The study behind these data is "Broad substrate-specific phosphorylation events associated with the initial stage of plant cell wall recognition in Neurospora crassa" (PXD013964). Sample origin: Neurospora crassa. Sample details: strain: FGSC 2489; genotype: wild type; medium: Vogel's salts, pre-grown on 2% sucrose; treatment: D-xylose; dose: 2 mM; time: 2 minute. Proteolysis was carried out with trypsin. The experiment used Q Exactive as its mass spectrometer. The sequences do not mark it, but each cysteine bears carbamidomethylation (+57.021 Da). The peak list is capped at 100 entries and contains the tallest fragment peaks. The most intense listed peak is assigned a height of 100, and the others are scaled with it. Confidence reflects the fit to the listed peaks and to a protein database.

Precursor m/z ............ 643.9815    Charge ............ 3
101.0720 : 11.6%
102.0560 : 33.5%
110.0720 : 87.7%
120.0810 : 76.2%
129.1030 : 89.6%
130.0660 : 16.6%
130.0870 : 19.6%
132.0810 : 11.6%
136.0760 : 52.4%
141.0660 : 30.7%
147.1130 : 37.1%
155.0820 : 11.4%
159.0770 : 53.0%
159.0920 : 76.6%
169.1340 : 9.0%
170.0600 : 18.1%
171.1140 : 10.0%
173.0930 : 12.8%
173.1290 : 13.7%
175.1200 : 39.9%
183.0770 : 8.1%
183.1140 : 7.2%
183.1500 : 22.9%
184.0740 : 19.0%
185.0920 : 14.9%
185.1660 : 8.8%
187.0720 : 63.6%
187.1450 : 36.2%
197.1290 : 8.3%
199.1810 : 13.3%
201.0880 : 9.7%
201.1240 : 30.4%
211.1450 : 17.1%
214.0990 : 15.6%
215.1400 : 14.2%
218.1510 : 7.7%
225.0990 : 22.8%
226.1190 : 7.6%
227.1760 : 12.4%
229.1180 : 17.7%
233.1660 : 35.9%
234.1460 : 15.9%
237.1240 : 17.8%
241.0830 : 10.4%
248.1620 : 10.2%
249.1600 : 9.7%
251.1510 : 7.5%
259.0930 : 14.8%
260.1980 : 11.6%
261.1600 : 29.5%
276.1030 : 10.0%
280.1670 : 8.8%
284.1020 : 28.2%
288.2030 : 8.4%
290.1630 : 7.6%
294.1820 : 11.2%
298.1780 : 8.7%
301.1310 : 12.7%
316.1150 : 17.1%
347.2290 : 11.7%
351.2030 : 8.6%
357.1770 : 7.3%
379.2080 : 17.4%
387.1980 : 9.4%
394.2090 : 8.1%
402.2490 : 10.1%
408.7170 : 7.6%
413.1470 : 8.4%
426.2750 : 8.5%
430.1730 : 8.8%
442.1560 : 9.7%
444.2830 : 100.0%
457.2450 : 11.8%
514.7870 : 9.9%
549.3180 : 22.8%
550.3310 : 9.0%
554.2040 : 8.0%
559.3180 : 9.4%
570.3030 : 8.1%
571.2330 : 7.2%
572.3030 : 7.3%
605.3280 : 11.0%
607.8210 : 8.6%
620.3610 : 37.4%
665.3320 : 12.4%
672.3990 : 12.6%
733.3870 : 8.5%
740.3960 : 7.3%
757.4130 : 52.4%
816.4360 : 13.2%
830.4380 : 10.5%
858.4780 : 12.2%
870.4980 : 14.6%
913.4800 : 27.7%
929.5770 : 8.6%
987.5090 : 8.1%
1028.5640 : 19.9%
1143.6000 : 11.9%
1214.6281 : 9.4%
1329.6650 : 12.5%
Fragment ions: 102.0560 -> E immonium, 110.0720 -> H immonium, 120.0810 -> F immonium, 159.0770 -> a2+, 175.1200 -> y1+, 187.0720 -> b2+, 316.1150 -> b3+, 379.2080 -> y6++, 402.2490 -> y3+, 514.7870 -> y9++, 549.3180 -> y4+, 572.3030 -> y10++, 607.8210 -> y11++, 620.3610 -> y5+, 665.3320 -> y12++, 740.3960 -> y6-NH3+, 757.4130 -> y6+, 870.4980 -> y7+, 1028.5640 -> y9+, 1143.6000 -> y10+, 1214.6281 -> y11+, 1329.6650 -> y12+
Top hit: GEEATIDADGTIHAFLNR
Conf.: 0.99
Formula: C82H128N24O30; Calculated monoisotopic mass: 1928.9228 Da; Explained intensity: 32%; Precursor neutral mass: 1928.923 Da; Residues whose order the peaks leave open: G1-E2, A4-I6, G10-T11, L16-N17